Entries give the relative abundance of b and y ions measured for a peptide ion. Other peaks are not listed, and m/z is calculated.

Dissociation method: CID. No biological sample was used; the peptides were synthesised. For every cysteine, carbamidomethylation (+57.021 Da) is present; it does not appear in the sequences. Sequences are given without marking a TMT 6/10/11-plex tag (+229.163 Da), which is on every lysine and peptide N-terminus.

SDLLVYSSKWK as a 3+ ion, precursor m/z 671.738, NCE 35
```text
* 317.2022:9 = b1
* 376.2757:32 = y1
* 432.2292:100 = b2
* 460.3101:12 = y3^2
* 503.8261:29 = y4^2
* 545.3132:38 = b3
* 562.3550:53 = y2
* 628.8738:41 = y6^2
* 658.3973:47 = b4
* 678.4080:32 = y7^2
* 726.4291:41 = b9^2
* 734.9500:24 = y8^2
* 757.4657:56 = b5
* 791.4921:91 = y9^2
* 819.4688:35 = b10^2
* 849.0056:15 = y10^2
* 919.6129:47 = y3
* 920.5291:53 = b6
* 1006.6450:12 = y4
* 1007.5611:15 = b7
* 1093.6770:18 = y5
* 1094.5931:12 = b8
* 1256.7404:15 = y6
* 1355.8087:6 = y7
```

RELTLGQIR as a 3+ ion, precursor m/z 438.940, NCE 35
```text
* 175.1190:16 = y1
* 193.6393:8 = b1^2
* 258.1606:17 = b2^2
* 288.2030:4 = y2
* 293.6872:3 = y5^2
* 314.7026:5 = b3^2
* 344.2110:4 = y6^2
* 365.2265:8 = b4^2
* 386.2713:3 = b1
* 416.2616:6 = y3
* 421.7685:10 = b5^2
* 450.2792:8 = b6^2
* 473.2831:58 = y4
* 514.3085:100 = b7^2
* 570.8505:25 = b8^2
* 586.3671:30 = y5
* 628.3979:1 = b3
* 687.4148:11 = y6
* 729.4457:1 = b4
* 800.4988:8 = y7
* 899.5512:1 = b6
* 929.5414:2 = y8
* 1027.6097:5 = b7
```

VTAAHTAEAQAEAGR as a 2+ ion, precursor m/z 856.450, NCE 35
```text
* 303.1775:20 = y3
* 329.2386:32 = b1
* 430.2863:34 = b2
* 432.2201:8 = y4
* 441.2558:2 = b7^2
* 501.3234:55 = b3
* 502.2438:9 = y10^2
* 503.2572:12 = y5
* 505.7770:8 = b8^2
* 541.2956:10 = b9^2
* 570.7733:2 = y11^2
* 572.3605:83 = b4
* 605.3249:22 = b10^2
* 606.2918:1 = y12^2
* 631.3158:11 = y6
* 640.8434:20 = b11^2
* 641.8104:1 = y13^2
* 692.3342:16 = y14^2
* 702.3529:65 = y7
* 705.3647:21 = b12^2
* 709.4194:43 = b5
* 740.8833:12 = b13^2
* 769.3940:11 = b14^2
* 810.4671:26 = b6
* 831.3955:22 = y8
* 881.5042:13 = b7
* 902.4326:45 = y9
* 1003.4803:76 = y10
* 1010.5468:44 = b8
* 1081.5840:20 = b9
* 1140.5392:100 = y11
* 1209.6425:17 = b10
* 1211.5763:62 = y12
* 1280.6797:8 = b11
* 1282.6134:37 = y13
* 1383.6611:86 = y14
* 1409.7222:28 = b12
* 1480.7593:4 = b13
* 1537.7808:12 = b14
```

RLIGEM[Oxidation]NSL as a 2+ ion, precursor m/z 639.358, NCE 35
```text
* 399.7554:67 = b5^2
* 530.2946:33 = b7^2
* 573.8105:100 = b8^2
* 612.4395:33 = b3
```

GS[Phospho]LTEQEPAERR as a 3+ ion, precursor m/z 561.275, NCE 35
```text
* 166.1137:23 = y2^2
* 175.1190:9 = y1
* 230.6350:4 = y3^2
* 287.1917:4 = b1
* 314.6799:100 = y5^2
* 331.2201:10 = y2
* 379.2012:12 = y6^2
* 443.2305:71 = y7^2
* 454.1900:18 = b2
* 460.2627:4 = y3
* 507.7518:30 = y8^2
* 531.2997:6 = y4
* 567.2741:2 = b3
* 614.8177:84 = y10^2
* 628.3525:16 = y5
* 668.3218:3 = b4
* 698.3168:2 = y11^2
* 754.3532:22 = b11^2
* 757.3951:2 = y6
* 797.3644:10 = b5
* 925.4230:5 = b6
* 1054.4656:18 = b7
* 1351.5980:14 = b10
```

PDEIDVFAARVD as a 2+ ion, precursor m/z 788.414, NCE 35
```text
* 389.2143:1 = y3
* 442.2499:34 = b2
* 460.2514:2 = y4
* 531.2885:3 = y5
* 571.2925:16 = b3
* 672.3615:100 = b10^2
* 678.3569:6 = y6
* 684.3766:8 = b4
* 721.8957:35 = b11^2
* 777.4254:45 = y7
* 799.4035:65 = b5
* 892.4523:9 = y8
* 898.4719:22 = b6
* 1005.5364:11 = y9
* 1045.5403:12 = b7
* 1116.5775:13 = b8
* 1134.5790:29 = y10
* 1187.6146:6 = b9
* 1249.6060:3 = y11
```

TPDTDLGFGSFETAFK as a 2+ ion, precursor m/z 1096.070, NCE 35
```text
* 331.2179:11 = b1
* 376.2757:15 = y1
* 523.3442:19 = y2
* 543.2976:45 = b3
* 594.3813:15 = y3
* 644.3453:5 = b4
* 695.4290:29 = y4
* 759.3722:86 = b5
* 824.4716:15 = y5
* 872.4563:19 = b6
* 929.4777:16 = b7
* 930.9645:14 = y15^2
* 971.5400:16 = y6
* 1058.5720:16 = y7
* 1076.5461:17 = b8
* 1115.5934:40 = y8
* 1133.5676:7 = b9
* 1220.5996:5 = b10
* 1262.6619:18 = y9
* 1319.6833:50 = y10
* 1367.6681:5 = b11
* 1432.7673:100 = y11
* 1496.7107:17 = b12
* 1547.7943:9 = y12
* 1597.7583:6 = b13
* 1648.8420:60 = y13
* 1668.7954:11 = b14
* 1763.8689:2 = y14
* 1815.8639:9 = b15
* 1860.9218:46 = y15
```

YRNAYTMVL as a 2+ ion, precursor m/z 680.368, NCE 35
```text
* 231.1703:2 = y2
* 449.2426:4 = b5^2
* 499.7665:16 = b6^2
* 549.3347:1 = b2
* 565.2867:88 = b7^2
* 614.8209:100 = b8^2
* 663.3776:1 = b3
* 734.4147:1 = b4
* 897.4780:4 = b5
* 967.5030:1 = y8
* 998.5257:6 = b6
* 1129.5662:14 = b7
* 1228.6346:2 = b8
```